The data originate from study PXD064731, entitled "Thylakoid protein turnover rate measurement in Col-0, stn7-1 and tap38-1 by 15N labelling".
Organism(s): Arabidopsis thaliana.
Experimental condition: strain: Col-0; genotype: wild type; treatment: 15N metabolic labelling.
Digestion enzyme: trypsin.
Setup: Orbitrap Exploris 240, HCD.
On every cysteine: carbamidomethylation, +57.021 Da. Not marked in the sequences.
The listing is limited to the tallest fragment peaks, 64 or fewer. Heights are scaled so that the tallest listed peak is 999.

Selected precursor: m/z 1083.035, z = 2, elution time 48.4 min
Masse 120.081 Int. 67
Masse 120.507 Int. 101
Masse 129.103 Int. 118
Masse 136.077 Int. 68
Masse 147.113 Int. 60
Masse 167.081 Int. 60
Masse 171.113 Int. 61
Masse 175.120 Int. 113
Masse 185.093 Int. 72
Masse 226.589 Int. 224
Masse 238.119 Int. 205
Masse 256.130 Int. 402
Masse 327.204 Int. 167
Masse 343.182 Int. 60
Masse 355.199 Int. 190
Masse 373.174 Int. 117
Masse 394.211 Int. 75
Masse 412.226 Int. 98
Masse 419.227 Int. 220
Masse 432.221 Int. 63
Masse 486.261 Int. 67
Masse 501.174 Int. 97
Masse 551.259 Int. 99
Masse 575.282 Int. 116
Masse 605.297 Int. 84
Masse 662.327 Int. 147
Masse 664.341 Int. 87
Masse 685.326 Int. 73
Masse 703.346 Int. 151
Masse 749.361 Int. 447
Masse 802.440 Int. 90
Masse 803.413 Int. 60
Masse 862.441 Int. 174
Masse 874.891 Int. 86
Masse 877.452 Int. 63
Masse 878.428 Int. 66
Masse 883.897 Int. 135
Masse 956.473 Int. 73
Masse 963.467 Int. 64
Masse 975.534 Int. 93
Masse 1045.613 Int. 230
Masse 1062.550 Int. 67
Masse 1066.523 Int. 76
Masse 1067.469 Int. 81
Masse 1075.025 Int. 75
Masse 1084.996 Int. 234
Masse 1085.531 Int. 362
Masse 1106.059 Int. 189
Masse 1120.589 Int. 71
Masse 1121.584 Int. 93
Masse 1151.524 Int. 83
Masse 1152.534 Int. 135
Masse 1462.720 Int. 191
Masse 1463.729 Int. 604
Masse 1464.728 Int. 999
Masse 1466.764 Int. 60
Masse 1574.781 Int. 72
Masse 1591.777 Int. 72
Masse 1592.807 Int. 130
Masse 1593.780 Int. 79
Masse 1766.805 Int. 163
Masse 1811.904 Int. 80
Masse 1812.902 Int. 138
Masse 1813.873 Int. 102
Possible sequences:
  PSAVGYQPTLSTEMGTLQER: 0.99
Mods: none; Chemical formula: C92H149N25O33S; Share of listed intensity explained: 24%; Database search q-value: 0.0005; Source protein: ATP synthase subunit beta, chloroplastic (atpB, P19366); Species: Arabidopsis thaliana; Precursor neutral mass: 2164.055 Da; Peptide ends: one end was not made by the enzyme
Annotated peaks: 175.120 is y1 | 432.221 is y3 | 963.467 is y8 | 1151.524 is y10 | 1462.720 is y13 | 185.093 is b2 | 256.130 is b3 | 355.199 is b4 | 412.226 is b5 | 575.282 is b6 | 703.346 is b7 | 167.081 is b2-18 | 238.119 is b3-18 | 394.211 is b5-18 | 685.326 is b7-18 | 327.204 is a4 | 136.077 is imm(Y)